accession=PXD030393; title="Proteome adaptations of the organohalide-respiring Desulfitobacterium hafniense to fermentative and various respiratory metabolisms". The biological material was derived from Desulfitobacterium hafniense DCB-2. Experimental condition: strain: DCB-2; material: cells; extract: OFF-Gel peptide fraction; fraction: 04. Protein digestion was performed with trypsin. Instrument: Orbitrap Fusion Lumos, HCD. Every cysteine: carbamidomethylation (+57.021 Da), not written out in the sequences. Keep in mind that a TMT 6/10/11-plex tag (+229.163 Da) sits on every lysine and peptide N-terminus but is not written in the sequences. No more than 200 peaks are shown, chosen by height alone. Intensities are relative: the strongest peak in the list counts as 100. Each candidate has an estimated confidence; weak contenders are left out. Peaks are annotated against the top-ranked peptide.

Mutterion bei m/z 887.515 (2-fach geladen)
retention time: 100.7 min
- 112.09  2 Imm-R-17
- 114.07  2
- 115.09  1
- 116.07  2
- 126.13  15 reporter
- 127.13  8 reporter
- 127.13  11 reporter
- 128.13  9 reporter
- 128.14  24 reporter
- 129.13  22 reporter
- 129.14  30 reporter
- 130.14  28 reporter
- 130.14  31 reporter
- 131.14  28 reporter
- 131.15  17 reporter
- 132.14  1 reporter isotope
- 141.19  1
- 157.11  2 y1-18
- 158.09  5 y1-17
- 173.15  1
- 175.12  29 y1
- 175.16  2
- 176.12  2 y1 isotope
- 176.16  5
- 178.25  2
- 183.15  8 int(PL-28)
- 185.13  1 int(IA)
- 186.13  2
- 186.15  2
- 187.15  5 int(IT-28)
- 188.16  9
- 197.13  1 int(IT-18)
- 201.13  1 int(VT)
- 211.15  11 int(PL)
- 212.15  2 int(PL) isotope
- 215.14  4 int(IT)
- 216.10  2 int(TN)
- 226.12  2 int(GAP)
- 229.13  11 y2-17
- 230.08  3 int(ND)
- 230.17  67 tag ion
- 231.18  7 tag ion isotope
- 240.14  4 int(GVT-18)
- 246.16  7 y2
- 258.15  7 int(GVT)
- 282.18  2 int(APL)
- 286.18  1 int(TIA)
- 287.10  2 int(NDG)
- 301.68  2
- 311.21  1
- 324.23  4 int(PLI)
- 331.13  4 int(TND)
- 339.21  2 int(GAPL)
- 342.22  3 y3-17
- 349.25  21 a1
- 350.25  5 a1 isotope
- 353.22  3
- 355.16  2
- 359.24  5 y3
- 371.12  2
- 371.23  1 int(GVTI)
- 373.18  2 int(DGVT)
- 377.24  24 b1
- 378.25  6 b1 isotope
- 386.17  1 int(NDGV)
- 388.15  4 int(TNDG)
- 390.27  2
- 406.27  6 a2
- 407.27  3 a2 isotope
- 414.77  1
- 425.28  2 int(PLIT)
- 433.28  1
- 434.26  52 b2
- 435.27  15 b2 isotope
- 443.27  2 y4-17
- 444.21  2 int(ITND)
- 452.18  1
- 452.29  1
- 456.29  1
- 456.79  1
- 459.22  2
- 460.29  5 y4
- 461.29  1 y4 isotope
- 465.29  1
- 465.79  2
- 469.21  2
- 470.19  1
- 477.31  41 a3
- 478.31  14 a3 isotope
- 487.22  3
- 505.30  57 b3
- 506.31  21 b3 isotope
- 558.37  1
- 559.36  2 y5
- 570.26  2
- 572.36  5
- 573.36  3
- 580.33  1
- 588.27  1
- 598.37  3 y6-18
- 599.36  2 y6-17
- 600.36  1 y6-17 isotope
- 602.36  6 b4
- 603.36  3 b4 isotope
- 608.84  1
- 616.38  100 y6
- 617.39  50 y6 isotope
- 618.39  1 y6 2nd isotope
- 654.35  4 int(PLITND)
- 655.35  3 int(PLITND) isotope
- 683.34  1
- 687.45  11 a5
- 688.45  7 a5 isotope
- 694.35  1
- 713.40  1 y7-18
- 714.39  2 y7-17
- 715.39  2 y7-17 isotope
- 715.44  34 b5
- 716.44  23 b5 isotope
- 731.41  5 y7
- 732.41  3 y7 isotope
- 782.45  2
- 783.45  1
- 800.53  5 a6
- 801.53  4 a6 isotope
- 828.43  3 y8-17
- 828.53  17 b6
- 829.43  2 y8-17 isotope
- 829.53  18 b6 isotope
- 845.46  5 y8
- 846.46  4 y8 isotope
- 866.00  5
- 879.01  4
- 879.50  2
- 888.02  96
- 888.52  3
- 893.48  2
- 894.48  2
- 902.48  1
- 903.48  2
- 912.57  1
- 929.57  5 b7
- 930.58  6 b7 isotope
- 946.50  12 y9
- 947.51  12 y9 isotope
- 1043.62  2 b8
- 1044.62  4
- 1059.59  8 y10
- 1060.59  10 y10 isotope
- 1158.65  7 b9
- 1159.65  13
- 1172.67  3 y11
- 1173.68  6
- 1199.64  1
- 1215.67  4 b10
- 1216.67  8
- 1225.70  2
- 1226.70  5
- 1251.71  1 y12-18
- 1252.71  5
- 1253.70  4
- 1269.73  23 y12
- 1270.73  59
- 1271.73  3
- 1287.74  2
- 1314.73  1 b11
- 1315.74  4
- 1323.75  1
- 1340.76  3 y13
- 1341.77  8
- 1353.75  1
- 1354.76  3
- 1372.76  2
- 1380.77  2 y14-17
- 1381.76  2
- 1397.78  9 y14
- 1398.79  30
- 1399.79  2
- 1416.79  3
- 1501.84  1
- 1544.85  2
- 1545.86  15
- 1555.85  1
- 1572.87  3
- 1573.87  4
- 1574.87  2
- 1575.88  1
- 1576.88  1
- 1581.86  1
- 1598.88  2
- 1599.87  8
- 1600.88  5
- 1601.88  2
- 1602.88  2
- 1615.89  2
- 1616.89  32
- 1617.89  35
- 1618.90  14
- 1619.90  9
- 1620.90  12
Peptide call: FGAPLITNDGVTIAR, probability 0.99
Modified residues: only the fixed ones
Elemental formula: C77[13C]4H133N20[15N]O23
Share of listed intensity explained: 69%
Bond coverage: 14 of 14
Protein: Chaperonin GroEL (groEL, B8FNT7)
Location: 43-57
Neutral mass: 1773.015 Da
Residues the ladder does not order: none